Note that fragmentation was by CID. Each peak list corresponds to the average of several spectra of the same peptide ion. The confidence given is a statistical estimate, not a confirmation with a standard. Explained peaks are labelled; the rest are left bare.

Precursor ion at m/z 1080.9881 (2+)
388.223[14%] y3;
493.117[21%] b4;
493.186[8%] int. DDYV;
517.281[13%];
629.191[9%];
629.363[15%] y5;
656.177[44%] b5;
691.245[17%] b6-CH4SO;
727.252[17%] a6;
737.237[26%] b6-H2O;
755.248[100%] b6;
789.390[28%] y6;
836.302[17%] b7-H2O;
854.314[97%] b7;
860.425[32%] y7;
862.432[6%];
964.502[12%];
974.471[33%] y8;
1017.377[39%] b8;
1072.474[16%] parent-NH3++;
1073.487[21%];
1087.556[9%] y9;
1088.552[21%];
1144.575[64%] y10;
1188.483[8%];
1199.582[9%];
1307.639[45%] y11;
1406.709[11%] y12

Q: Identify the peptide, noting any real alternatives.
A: {"DM(ox)DDYVVYGLNAC(cam)LQNVR": "99%"}

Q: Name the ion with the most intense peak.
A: The signal at m/z 755.248 corresponds to b6, namely the first 6 residues (DMDDYV), charge 1+.

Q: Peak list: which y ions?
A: y3, y5, y6, y7, y8, y9, y10, y11 and y12.